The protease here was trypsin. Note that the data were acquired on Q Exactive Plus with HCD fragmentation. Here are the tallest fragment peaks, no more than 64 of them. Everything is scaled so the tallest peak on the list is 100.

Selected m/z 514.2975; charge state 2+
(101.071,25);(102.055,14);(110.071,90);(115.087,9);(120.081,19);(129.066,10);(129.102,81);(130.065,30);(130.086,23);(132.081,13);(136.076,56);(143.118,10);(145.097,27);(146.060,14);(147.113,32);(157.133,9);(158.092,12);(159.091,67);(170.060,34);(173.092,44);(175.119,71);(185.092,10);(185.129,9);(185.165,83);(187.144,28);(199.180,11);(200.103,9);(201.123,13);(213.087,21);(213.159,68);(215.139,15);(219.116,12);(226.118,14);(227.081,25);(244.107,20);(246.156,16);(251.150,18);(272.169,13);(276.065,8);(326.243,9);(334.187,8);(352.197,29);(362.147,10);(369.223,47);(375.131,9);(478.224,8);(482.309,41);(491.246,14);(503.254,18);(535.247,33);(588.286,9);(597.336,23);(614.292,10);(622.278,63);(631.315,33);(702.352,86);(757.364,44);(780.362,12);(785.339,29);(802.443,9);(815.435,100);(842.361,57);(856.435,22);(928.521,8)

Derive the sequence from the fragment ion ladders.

The precursor has m/z 514.2975 and charge 2+, which gives a neutral mass of 1026.580 Da.

From the C-terminus, the y series, with water plus one proton (19.018) as its origin:
y1 175.119: +156.101 = R
y2 246.156: +71.037 = A
y4 503.254: +257.098 = perhaps A + W, or C(+57.02) + P, or E + Q (order unknown)
y5 631.315: +128.061 = Q
y6 702.352: +71.037 = A
y7 815.435: +113.083 = L/I
y8 928.521: +113.086 = L/I
The whole peptide (MH+) lies 99.07 above the last y ion, matching V

b series from the N-terminal end, starting value H+ (1.007):
b2 213.159: +212.152 = perhaps L/I + V (order unknown)
b3 326.243: +113.084 = L/I

What the steps support is VLLAQ[gap 257.098]AR; they leave the rest open. Any L could be I.

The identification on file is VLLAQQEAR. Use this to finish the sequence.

257.098 Da is QE, whose residues add up to 257.101.
Its calculated mass is 1026.582 Da, and the precursor gives 1026.580.

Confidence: confident, 99%
Peak assignments: 175.119 y1+ | 246.156 y2+ | 503.254 y4+ | 631.315 y5+ | 702.352 y6+ | 815.435 y7+ | 928.521 y8+ | 213.159 b2+ | 326.243 b3+ | 158.092 y1-NH3+ | 614.292 y5-NH3+ | 185.165 a2+ | 101.071 immonium Q | 102.055 immonium E
Looks chimeric with: TAVC[+57.0215]DIPPR (2+), giving 173.092 b2+ | 272.169 y2+ | 369.223 y3+ | 482.309 y4+ | 597.336 y5+ | 757.364 y6+ | 856.435 y7+